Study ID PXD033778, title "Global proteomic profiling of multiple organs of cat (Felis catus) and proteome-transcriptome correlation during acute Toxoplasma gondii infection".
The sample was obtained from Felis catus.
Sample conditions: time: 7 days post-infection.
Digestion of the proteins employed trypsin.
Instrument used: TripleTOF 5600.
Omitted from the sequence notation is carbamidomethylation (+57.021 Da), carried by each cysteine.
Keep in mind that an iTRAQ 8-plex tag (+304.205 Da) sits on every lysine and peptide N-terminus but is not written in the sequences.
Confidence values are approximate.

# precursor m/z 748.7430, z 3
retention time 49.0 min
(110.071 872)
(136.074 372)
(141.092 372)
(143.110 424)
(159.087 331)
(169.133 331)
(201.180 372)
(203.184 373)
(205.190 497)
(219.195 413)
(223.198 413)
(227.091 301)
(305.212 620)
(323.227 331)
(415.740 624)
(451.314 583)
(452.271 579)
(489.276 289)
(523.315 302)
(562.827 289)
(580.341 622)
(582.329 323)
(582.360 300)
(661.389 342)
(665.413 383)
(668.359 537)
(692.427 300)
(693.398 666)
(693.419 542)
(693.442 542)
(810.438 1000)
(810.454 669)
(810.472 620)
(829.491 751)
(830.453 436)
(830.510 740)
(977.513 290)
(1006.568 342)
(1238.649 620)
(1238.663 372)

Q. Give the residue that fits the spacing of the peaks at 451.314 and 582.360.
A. The two peaks differ by 131.046; this matches methionine (M), residue mass 131.040.

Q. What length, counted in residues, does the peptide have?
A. Residues: 14.

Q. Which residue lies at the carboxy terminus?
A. K (lysine).

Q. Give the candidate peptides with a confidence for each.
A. FAGLHFFNPVPMMK
Confidence: 99%

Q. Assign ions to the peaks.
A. 110.071 imm(H); 305.212 cleaved tag; 415.740 b5(2+); 451.314 y1; 489.276 b6(2+); 523.315 b2; 580.341 b3; 582.360 y2; 668.359 b9(2+); 693.419 b4; 810.454 y4; 1006.568 y6; 1238.663 b8